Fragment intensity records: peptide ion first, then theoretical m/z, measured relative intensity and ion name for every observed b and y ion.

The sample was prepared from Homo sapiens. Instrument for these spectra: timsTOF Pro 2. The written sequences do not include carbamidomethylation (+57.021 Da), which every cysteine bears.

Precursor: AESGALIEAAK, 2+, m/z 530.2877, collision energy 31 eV
201.087	59	b2
218.150	27	y2
288.119	19	b3
289.187	15	y3
345.140	19	b4
416.178	14	b5
418.230	50	y4
529.262	21	b6
531.314	95	y5
642.346	25	b7
644.398	100	y6
715.435	27	y7
772.456	74	y8
859.488	83	y9
988.531	13	y10

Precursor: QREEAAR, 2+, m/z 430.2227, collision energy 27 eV
246.156	22	y2
285.167	22	b2
317.193	58	y3
446.236	61	y4
543.252	69	b4
575.278	100	y5
614.289	44	b5
685.326	69	b6

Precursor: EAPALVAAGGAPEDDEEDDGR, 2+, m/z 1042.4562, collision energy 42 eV
369.177	74	b4
462.194	59	y4
482.261	81	b5
581.329	70	b6
652.366	85	b7
723.404	100	b8
780.425	71	b9
837.446	29	b10
908.484	46	b11
950.333	62	y8
1176.429	48	y10
1249.606	20	b14
1304.487	70	y12
1432.546	35	y14
1503.583	30	y15

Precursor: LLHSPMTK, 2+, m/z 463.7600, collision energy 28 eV
248.160	40	y2
364.234	39	b3
379.201	30	y3
451.266	40	b4
476.254	79	y4
548.319	31	b5
563.286	100	y5
679.360	30	b6
700.345	67	y6
780.407	18	b7
813.429	39	y7

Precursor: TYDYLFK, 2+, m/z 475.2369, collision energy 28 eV
380.145	38	b3
407.265	36	y3
570.329	41	y4
685.356	100	y5
848.419	35	y6

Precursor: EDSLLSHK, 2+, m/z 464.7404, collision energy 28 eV
245.077	35	b2
284.172	36	y2
332.109	35	b3
371.204	24	y3
484.288	100	y4
597.372	21	y5
684.404	46	y6
782.368	9	b7
799.431	19	y7

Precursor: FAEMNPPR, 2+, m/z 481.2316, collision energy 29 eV
219.113	55	b2
272.172	56	y2
348.155	38	b3
369.224	100	y3
479.196	79	b4
483.267	14	y4
614.308	75	y5
743.350	96	y6
814.388	78	y7

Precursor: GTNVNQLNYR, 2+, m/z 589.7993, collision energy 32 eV
273.119	73	b3
338.182	6	y2
372.188	7	b4
452.225	31	y3
486.231	25	b5
565.309	70	y4
614.289	46	b6
693.368	39	y5
807.411	100	y6
906.479	35	y7
1020.522	15	y8

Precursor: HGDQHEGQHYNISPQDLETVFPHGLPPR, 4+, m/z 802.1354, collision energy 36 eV
369.224	58	y3
387.224	90	y7^2
575.232	54	b5
676.389	54	y6
752.322	100	b13^2
773.442	31	y7
922.391	50	b16^2

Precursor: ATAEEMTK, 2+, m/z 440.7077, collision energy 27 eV
248.160	24	y2
379.201	24	y3
508.244	16	y4
637.286	43	y5
708.323	100	y6
734.303	30	b7
809.371	21	y7

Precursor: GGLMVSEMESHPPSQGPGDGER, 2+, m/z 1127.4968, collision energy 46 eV
359.175	63	b4
361.183	100	y3
458.243	96	b5
674.318	22	b7
687.306	67	y7
999.449	43	y10
1096.502	59	y11

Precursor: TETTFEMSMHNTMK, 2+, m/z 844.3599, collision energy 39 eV
231.098	86	b2
278.153	92	y2
332.145	73	b3
379.201	100	y3
433.193	75	b4
493.244	43	y4
580.261	22	b5
630.303	73	y5
709.304	47	b6
761.343	47	y6
848.375	49	y7
979.416	75	y8
1108.458	20	y9
1255.527	59	y10
1309.519	59	b11

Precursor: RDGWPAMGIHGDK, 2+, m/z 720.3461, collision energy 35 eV
319.161	100	y3
456.220	44	y4
515.236	40	b4
683.326	80	b6
871.388	20	b8
925.456	96	y9
984.472	40	b9